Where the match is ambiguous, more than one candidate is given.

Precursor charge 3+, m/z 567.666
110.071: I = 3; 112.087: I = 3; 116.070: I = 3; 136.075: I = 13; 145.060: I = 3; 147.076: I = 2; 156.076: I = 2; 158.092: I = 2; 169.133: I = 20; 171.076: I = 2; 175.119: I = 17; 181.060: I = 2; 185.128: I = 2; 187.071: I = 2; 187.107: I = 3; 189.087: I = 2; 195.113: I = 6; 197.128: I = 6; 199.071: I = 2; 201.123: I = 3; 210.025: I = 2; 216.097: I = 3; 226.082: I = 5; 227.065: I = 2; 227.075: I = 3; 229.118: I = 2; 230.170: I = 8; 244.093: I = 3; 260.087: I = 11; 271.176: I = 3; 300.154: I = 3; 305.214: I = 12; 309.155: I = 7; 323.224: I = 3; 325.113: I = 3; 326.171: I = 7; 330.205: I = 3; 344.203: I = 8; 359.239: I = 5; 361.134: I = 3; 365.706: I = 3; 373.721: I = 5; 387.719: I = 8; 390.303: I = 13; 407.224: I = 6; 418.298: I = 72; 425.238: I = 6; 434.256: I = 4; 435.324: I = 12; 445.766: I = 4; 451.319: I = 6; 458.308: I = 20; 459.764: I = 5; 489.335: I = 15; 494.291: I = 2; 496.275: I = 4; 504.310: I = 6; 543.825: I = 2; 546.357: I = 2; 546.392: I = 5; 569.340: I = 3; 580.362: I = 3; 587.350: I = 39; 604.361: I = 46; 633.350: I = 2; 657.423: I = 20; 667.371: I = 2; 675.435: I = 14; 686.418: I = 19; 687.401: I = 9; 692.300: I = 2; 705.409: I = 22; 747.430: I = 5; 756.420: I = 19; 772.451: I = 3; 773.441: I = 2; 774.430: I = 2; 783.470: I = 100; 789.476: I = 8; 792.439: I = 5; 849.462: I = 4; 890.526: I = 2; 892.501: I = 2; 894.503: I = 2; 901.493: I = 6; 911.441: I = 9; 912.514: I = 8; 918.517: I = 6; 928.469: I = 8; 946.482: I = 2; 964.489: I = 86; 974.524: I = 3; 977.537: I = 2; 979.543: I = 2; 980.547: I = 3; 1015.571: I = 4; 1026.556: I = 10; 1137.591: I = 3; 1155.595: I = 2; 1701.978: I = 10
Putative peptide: LK(+304.21)ENEPVEVALR
Reliability: 0.99
Modifications: a TMTpro tag on K2
Elemental formula: C69[13C]7H130N18[15N]2O23
Calculated mass: 1699.9793 Da
Cleavages seen: 9 of 11
Precursor neutral mass: 1699.976 Da
Marked peaks: 783.470 y7 | 587.350 y5 | 657.423 b3-H2O | 458.308 y4 | 686.418 y6 | 175.119 y1 | 675.435 b3 | 305.214 whole tag | 1026.556 y9 | 789.476 b4 | 912.514 y8 | 326.171 internal EPV | 918.517 b5 | 901.493 b5-NH3 | 425.238 internal PVEV | 359.239 y3 | 459.764 b5++ | 546.392 b2 | 1015.571 b6 | 496.275 internal PVEVA | 271.176 y2-NH3 | 300.154 internal EVA | 112.087 imm(R-NH3) | 569.340 y5-H2O | 772.451 b4-NH3 | 1137.591 y10-H2O | 894.503 y8-H2O | 890.526 a5 | 1155.595 y10 | 158.092 y1-NH3

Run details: Enzyme used for proteolysis: trypsin. Note that the instrument was Orbitrap Exploris 480. The software merged each recognised isotope cluster into one peak at charge 1.